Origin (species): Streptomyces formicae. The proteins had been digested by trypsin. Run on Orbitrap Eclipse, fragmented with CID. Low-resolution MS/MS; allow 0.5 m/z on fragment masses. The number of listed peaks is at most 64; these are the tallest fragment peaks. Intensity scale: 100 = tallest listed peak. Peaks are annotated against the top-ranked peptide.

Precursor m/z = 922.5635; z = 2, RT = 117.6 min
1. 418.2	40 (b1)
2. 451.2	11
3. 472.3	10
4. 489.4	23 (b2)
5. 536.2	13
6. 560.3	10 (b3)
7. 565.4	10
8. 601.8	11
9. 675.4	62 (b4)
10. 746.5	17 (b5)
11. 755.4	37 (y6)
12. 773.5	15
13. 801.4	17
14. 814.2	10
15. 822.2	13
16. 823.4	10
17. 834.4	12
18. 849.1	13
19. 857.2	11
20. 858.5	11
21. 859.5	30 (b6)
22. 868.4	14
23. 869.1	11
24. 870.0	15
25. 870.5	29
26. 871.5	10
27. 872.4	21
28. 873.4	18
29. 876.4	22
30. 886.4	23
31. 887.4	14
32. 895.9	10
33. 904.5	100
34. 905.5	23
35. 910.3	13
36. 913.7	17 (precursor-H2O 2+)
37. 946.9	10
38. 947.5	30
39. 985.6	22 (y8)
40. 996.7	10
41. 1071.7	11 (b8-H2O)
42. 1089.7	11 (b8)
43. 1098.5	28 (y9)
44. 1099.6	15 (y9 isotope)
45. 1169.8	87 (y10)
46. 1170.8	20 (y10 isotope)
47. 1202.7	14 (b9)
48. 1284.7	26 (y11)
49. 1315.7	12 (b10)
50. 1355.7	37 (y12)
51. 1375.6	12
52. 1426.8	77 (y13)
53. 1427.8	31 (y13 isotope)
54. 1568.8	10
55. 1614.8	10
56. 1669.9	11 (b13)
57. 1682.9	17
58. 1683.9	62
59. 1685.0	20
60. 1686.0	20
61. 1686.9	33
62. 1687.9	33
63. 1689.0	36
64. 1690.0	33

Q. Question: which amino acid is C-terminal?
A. Arginine, i.e. R.

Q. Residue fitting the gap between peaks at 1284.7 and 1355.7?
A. Taking the difference yields 71.0, in agreement with alanine (A), residue mass 71.0.

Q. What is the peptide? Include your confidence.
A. [+304.2071]-LAADAITELLQLLR - high, 99%

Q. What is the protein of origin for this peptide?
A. Mycothiol-dependent maleylpyruvate isomerase metal-binding domain-containing protein (KY5_0135, A0A291Q0V9), residues 157 to 170.